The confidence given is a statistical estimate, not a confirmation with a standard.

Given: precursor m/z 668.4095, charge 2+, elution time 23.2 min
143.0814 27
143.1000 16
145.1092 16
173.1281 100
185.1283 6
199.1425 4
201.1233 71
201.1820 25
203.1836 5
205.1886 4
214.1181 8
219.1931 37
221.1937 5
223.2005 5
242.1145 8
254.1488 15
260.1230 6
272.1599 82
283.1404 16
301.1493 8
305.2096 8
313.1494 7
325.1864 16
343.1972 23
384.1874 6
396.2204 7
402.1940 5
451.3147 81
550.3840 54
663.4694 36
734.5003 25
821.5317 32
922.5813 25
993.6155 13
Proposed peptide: SIAAATSALVK[iTRAQ8plex]
Match confidence: 99%
Mods: an iTRAQ 8-plex tag on K11
Chemical formula: C52[13C]7H106N15[15N]O18
Theoretical neutral mass: 1334.8076 Da
Error: -2.4 ppm
Intensity explained: 80%
Bond coverage: 9 of 10
Observed mass: 1334.804 Da
Order not fixed by the main ion series: S1-I2
Peaks accounted for: int. AA (143.0814), a_2 (173.1281), int. IA (185.1283), b_2 (201.1233), int. AAA (214.1181), int. ATS-H2O (242.1145), b_3-H2O (254.1488), int. ATS (260.1230), b_3 (272.1599), cleaved tag (305.2096), b_4-H2O (325.1864), b_4 (343.1972), b_5-H2O (396.2204), y_1 (451.3147), y_2 (550.3840), y_3 (663.4694), y_4 (734.5003), y_5 (821.5317), y_6 (922.5813), y_7 (993.6155)

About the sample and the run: The digest was prepared with trypsin. MS instrument: Q Exactive.